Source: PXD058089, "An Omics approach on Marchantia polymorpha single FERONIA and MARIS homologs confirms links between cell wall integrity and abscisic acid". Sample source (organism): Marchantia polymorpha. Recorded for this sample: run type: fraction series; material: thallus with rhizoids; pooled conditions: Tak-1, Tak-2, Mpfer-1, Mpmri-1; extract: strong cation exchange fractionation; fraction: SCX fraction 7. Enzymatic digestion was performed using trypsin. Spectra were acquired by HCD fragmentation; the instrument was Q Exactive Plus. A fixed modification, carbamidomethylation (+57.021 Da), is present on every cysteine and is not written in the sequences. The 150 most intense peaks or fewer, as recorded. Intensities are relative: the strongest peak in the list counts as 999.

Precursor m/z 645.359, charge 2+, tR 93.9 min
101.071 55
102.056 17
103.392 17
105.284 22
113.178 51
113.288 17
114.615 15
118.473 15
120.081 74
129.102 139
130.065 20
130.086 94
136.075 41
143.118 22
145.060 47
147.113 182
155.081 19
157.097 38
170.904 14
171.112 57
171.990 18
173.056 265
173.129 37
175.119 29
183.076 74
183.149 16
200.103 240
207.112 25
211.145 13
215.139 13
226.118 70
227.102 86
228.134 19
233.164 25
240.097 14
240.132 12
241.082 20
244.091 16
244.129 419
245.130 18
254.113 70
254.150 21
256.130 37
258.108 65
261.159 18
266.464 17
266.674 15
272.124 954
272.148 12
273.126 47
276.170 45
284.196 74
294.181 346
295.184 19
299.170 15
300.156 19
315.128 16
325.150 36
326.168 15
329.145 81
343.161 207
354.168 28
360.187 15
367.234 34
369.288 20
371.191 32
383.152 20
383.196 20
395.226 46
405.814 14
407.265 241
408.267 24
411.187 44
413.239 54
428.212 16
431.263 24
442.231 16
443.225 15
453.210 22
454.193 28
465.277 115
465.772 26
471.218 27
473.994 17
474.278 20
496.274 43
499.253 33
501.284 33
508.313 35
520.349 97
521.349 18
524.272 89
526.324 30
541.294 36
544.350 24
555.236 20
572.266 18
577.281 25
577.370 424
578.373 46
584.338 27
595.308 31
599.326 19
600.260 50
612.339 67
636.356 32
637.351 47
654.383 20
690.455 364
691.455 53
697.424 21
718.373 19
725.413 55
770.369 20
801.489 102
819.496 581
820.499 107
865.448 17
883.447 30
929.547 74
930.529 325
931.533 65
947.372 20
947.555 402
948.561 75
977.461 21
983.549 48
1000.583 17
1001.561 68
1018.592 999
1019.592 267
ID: DGVAQELGLLFK (0.99)
Formula: C59H96N14O18 | Calculated mass: 1288.7027 Da | Share of listed intensity explained: 83% | Bonds covered: 10 of 11 | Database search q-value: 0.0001 | Measured neutral mass: 1288.703 Da
Interpreted peaks:
101.071  imm(Q)
102.056  imm(E)
120.081  imm(F)
129.102  y1-H2O
130.086  y1-NH3
143.118  int(VA-CO)
145.060  a2
147.113  y1
157.097  int(GV)
171.112  int(VA)
173.056  b2
200.103  int(AQ)
228.134  int(GVA)
233.164  int(LF-CO)
240.097  int(QE-H2O)
244.129  a3
245.130  a3+i
254.113  b3-H2O
258.108  int(QE)
261.159  int(LF)
272.124  b3
273.126  b3+i
276.170  y2-H2O
284.196  int(LGL)
294.181  y2
295.184  y2+i
299.170  int(VAQ)
300.156  int(ELG)
325.150  b4-H2O
329.145  int(AQE)
343.161  b4
371.191  int(QEL)
407.265  y3
408.267  y3+i
413.239  int(ELGL)
428.212  int(VAQE)
431.263  int(GLLF)
442.231  int(AQEL)
443.225  a5
453.210  b5-H2O
454.193  b5-NH3
465.277  y8-H2O(2+)
465.772  y8-NH3(2+)
471.218  b5
474.278  y8(2+)
501.284  y9-NH3(2+)
520.349  y4
521.349  y4+i
572.266  a6
577.370  y5
578.373  y5+i
600.260  b6
636.356  prec-H2O(2+)
690.455  y6
691.455  y6+i
770.369  b8
801.489  y7-H2O
819.496  y7
820.499  y7+i
865.448  b9-H2O
883.447  b9
929.547  y8-H2O
930.529  y8-NH3
931.533  y8-NH3+i
947.555  y8
948.561  y8+i
1000.583  y9-H2O
1001.561  y9-NH3
1018.592  y9
1019.592  y9+i